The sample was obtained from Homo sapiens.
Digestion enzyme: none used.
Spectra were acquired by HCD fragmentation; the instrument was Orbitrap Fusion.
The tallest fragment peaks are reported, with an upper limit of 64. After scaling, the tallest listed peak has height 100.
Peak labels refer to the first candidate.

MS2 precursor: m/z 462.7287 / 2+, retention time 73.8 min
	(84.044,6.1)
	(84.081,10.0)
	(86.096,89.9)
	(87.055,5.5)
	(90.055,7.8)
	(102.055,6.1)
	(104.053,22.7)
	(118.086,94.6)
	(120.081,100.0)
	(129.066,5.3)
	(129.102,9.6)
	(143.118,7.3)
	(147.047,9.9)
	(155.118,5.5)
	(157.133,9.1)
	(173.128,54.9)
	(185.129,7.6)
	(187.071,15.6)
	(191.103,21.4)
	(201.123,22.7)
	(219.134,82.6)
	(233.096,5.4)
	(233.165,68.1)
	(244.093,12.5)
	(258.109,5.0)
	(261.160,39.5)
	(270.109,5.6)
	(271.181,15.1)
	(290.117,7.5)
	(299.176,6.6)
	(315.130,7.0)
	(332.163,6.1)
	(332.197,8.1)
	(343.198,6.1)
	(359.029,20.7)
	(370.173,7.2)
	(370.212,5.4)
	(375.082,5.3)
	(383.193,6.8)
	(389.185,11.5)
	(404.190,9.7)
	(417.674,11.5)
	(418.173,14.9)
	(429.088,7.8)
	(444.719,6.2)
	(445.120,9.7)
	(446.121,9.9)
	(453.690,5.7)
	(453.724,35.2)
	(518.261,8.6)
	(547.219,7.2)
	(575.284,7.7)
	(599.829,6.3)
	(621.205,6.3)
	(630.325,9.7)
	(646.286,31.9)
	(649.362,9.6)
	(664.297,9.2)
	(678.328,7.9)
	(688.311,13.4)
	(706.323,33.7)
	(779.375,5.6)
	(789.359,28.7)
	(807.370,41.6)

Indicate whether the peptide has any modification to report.
No reportable modification.

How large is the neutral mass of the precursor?
Subtract 1.00728 from the m/z and multiply the result by 2: 923.443 Da.

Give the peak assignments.
118.086 -> y1 +V, 219.134 -> y2 +T, 664.297 -> y7, 261.160 -> b2 +FL, 332.197 -> b3 +A, 518.261 -> b5 +GE, 575.284 -> b6 +G, 706.323 -> b7 +M, 807.370 -> b8 +T, 201.123 -> y2-H2O, 332.163 -> y3-H2O, 389.185 -> y4-H2O, 646.286 -> y7-H2O, 688.311 -> b7-H2O, 789.359 -> b8-H2O, 233.165 -> a2, 678.328 -> a7, 779.375 -> a8, 453.724 -> parent-H2O²⁺, 129.066 -> int(AG), 157.133 -> int(LA-CO), 185.129 -> int(LA), 187.071 -> int(GE), 233.096 -> int(MT), 244.093 -> int(GEG), 258.109 -> int(AGE), 290.117 -> int(GMT), 315.130 -> int(AGEG), 84.044 -> immonium E-H2O, 86.096 -> immonium L/I, 102.055 -> immonium E, 104.053 -> immonium M, 120.081 -> immonium F

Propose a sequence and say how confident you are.
FLAGEGMTV
Conf.: confident

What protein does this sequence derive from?
Modulator of apoptosis 1 (MOAP1, Q96BY2), residues 109 to 117.

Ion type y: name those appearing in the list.
y1, y2 and y7.